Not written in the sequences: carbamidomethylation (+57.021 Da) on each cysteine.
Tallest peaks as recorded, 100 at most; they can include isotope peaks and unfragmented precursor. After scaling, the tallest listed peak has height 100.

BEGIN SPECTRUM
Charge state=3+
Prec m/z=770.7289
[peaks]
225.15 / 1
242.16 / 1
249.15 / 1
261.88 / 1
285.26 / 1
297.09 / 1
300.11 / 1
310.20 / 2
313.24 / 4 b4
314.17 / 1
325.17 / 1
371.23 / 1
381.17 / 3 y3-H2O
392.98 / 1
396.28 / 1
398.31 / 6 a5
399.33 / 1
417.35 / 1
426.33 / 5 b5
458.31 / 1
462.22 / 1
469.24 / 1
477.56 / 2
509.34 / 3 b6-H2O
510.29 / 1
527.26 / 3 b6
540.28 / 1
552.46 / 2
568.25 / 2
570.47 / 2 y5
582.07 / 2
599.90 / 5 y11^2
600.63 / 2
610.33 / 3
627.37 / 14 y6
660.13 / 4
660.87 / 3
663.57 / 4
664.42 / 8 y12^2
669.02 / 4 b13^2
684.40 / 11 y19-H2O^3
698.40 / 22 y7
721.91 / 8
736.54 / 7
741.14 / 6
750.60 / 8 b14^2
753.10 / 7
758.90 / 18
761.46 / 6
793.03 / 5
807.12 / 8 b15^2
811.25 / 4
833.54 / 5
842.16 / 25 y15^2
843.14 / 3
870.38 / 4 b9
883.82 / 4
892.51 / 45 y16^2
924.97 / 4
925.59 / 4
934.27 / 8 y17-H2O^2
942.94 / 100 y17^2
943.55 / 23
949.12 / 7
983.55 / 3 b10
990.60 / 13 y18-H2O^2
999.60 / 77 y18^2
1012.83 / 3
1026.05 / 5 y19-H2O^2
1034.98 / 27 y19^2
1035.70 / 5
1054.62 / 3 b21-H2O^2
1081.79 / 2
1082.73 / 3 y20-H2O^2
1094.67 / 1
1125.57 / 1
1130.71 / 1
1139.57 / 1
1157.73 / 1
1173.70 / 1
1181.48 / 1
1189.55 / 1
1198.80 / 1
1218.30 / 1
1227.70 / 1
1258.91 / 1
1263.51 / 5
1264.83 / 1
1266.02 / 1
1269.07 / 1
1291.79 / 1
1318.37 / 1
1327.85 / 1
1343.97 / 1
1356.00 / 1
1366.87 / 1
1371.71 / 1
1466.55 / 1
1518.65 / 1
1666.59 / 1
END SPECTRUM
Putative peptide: AGLALTTNQLESHYLAGGNVDR(+10)
Assignment confidence: confident, 99%
Theoretical neutral mass: 2309.1639 Da
Precursor error: +0.4 ppm
Explained intensity: 68%
Bond coverage: 13 of 21
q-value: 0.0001
Protein's organism: Staphylococcus aureus
Order not shown by the fragments: A1-L3, N8-Q9, S12-H13, G18-R22

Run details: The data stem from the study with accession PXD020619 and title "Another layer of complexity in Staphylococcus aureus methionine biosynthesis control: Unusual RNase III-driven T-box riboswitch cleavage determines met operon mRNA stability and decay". organism=Staphylococcus aureus subsp. aureus str. Newman. Sample details: strain: Newman; material: cells; medium: chemically defined medium without methionine; treatment: methionine addition after methionine deprivation; dose: 10 mM methionine. Protease: trypsin. Fragment tolerance: 0.5 m/z.